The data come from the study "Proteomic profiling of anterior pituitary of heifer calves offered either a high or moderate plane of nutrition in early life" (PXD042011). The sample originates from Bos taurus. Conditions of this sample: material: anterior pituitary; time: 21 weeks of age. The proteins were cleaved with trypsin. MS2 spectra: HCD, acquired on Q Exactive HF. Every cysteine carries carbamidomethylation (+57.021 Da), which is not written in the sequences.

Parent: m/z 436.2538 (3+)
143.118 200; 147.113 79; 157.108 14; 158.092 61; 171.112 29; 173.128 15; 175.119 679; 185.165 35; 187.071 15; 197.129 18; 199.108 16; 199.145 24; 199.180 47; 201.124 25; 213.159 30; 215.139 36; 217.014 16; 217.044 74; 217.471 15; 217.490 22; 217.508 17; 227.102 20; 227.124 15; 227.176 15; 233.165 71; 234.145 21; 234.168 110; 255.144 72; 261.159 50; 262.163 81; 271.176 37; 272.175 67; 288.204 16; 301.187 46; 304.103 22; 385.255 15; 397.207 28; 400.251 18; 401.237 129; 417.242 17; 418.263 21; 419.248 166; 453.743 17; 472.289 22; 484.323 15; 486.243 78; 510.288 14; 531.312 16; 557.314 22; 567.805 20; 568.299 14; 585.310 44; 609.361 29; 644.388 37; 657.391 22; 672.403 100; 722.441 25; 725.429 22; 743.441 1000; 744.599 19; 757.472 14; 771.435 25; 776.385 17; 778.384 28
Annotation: 147.11 y1; 486.24 b4; 585.31 b5; 609.36 y5; 397.21 y3; 722.44 y6; 557.31 a5; 234.15 y2; 199.11 y3++; 510.29 y4
Peptide: TRNNVLVLYSK
Reliability: 0.90
Formula: C58H99N17O17 | Calculated monoisotopic mass: 1305.7405 Da | Bond coverage: 7 of 10 | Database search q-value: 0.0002 | Observed mass: 1305.740 Da | Order taken from the database: T1-N4